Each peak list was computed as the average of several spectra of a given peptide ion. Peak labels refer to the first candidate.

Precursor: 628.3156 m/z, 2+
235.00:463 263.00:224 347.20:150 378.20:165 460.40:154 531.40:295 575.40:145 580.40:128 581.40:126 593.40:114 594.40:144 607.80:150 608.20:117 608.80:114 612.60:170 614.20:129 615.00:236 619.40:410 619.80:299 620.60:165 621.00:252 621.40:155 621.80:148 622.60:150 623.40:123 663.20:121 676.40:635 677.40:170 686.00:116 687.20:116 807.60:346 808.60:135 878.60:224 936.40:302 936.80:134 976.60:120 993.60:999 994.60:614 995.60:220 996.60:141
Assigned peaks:
ion	m/z
y3 +SIK	347.20
y4 +L	460.40
y5 +D	575.40
y6 +T	676.40
y7 +M	807.60
y8 +A	878.60
y9 +D	993.60
b2 +YV	263.00
b3 +D	378.20
b5 +AM	580.40
y9-NH3	976.60
b6-H2O	663.20
a2	235.00
prec-H2O^2	619.40
y6 iso1	677.40
y7 iso1	808.60
y9 iso1	994.60
Sequence: YVDAMTDLSIK
Match confidence: firm, 99%
Bond coverage: 7 of 10
Order taken from the database: Y1-V2, S9-K11

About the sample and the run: The sample was prepared from Danio rerio. Fragmentation | CID. Fragment tolerance: 0.5 m/z.